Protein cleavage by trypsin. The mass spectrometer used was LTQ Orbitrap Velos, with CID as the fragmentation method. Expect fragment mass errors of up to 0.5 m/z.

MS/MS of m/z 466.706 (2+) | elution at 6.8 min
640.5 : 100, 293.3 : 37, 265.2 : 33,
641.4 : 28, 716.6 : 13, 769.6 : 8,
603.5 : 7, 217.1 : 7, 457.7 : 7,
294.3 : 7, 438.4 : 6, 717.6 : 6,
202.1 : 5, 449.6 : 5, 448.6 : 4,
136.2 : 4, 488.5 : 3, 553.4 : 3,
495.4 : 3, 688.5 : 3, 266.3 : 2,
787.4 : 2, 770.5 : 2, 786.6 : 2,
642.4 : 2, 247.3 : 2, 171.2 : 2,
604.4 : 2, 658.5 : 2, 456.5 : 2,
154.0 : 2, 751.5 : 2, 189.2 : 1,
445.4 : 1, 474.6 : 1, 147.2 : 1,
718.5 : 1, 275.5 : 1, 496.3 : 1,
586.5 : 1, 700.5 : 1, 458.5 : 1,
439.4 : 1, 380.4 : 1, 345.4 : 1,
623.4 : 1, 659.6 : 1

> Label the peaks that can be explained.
{"y3 +YQK": 438.4, "y4 +D": 553.4, "y5 +S": 640.5, "b2 +YE": 293.3, "b4 +SD": 495.4, "b6 +YQ": 786.6, "a2": 265.2, "y3 isotope": 439.4, "y5 isotope": 641.4}

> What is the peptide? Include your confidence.
#1 YESDYQK (confidence 0.99)

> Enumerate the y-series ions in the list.
y3, y4 and y5.

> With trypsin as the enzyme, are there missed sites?
None present.